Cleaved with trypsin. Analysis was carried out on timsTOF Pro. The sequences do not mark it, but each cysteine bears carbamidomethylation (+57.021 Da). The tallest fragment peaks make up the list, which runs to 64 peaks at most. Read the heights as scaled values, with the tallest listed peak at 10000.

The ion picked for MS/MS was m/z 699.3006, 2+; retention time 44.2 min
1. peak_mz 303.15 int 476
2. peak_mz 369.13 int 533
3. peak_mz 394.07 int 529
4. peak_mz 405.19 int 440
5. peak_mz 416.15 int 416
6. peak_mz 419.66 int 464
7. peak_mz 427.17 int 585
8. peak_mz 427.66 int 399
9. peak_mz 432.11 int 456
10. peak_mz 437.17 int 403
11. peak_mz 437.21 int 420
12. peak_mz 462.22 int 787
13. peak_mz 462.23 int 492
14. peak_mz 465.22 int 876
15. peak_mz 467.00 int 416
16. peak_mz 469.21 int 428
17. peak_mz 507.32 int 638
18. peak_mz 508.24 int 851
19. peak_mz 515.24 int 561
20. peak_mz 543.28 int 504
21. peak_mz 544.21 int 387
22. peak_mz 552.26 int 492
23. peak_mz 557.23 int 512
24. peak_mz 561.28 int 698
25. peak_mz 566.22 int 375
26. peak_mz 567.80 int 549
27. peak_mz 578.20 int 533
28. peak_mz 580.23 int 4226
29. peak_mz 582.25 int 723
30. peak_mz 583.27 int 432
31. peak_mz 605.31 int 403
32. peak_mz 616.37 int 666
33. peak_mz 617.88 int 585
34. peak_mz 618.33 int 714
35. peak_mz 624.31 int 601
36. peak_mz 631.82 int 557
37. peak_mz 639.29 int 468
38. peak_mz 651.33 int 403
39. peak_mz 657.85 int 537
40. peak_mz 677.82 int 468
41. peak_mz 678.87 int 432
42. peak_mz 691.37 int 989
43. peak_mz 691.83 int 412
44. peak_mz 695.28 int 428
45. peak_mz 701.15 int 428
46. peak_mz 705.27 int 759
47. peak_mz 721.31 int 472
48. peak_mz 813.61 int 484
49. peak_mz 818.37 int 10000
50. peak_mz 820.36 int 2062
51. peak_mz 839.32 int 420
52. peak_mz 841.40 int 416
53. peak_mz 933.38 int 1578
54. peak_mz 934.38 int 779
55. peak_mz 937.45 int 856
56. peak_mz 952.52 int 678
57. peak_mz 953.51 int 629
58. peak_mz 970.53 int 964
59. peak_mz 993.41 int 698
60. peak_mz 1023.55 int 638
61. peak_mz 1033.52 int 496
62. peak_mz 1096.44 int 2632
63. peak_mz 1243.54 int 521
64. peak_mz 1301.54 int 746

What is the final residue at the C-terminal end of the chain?
K = lysine.

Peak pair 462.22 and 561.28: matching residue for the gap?
The gap equals 99.06 and corresponds to valine (V), which has a residue mass of 99.07.

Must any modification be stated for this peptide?
No, nothing to report.

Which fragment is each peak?
y7 818.37, b5 580.23, y9 1096.44, y8 933.38, b4 465.22, y4 462.22, y5 561.28, b9 993.41, y10 1243.54, y5-H2O 543.28, y6 721.31, y3 405.19, a4 437.21

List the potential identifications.
- PGFYDPCVGEEK (firm, 99%)

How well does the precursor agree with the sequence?
-7.3 ppm, based on a calculated m/z of 699.3057.

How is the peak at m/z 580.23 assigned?
m/z 580.23 is assigned as b5, that is, the first 5 residues (PGFYD), charge 1+.